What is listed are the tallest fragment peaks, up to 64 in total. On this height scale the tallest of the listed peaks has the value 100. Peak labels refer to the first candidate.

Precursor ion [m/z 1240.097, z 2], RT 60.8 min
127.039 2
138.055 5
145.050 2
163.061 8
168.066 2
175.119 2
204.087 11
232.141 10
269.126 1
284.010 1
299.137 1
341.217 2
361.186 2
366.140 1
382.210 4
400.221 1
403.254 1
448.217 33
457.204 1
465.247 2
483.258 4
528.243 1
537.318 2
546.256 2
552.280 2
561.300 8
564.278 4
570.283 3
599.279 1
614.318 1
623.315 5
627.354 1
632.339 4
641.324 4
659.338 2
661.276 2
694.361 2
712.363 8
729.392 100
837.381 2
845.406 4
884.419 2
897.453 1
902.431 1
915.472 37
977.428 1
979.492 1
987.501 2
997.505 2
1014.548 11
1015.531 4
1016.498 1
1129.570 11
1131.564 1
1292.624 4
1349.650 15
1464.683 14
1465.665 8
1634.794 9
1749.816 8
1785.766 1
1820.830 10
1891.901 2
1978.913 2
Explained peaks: 175.119: y1, 232.141: y2, 361.186: y3, 448.217: y4, 561.300: y5, 632.339: y6, 729.392: y7, 915.472: y8, 1014.548: y9, 1129.570: y10, 1292.624: y11, 1349.650: y12, 1464.683: y13, 1634.794: y15, 1749.816: y16, 1820.830: y17, 1891.901: y18, 1978.913: y19, 400.221: b5, 659.338: b8, 845.406: b10, 902.431: b11, 1465.665: b16, 614.318: y6-H2O, 897.453: y8-H2O, 382.210: b5-H2O, 483.258: b6-H2O, 570.283: b7-H2O, 641.324: b8-H2O, 712.363: b9-H2O, 884.419: b11-H2O, 997.505: b12-H2O
Call: LAGGTTSAADGLDGYDVWPAISEGR
Match probability: 99%
Lower-ranked matches: -
Cleavages seen: 20 of 24
From protein: Arylsulfatase I (ARSI, Q5FYB1)
Species: Homo sapiens

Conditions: The sample was taken from Homo sapiens. The spectra were recorded with HCD fragmentation.